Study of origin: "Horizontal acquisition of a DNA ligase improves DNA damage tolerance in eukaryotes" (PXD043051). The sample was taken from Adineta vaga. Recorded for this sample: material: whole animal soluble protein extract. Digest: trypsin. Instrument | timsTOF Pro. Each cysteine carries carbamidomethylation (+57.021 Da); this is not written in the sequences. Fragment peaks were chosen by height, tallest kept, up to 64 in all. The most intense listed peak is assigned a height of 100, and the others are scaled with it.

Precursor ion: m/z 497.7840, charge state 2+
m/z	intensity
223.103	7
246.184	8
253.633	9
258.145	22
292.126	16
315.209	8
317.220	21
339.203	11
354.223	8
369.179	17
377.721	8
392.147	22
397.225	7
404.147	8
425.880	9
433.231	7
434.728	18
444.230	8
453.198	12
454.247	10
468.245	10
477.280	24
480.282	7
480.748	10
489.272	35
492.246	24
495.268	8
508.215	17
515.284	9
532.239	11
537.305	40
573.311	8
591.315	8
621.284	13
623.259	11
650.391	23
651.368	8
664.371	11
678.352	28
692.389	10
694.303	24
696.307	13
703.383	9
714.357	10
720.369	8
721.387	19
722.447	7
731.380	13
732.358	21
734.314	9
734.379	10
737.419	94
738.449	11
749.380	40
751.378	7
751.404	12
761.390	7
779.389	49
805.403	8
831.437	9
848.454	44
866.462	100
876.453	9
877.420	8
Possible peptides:
#1 KESIGYAVK | 0.99
Mods: none | Molecular formula: C45H75N11O14 | Monoisotopic mass: 993.5495 Da | Precursor error: +4.0 ppm | Bond coverage: 8 of 8 | Residues the ladder does not order: none
Interpreted peaks: {"246.184": "y2", "258.145": "b2", "317.220": "y3", "480.282": "y4", "489.272": "precursor-NH3++", "515.284": "b5", "537.305": "y5", "650.391": "y6", "678.352": "b6", "721.387": "a7", "731.380": "b7-H2O", "732.358": "b7-NH3", "737.419": "y7", "749.380": "b7", "831.437": "b8-NH3", "848.454": "b8", "866.462": "y8"}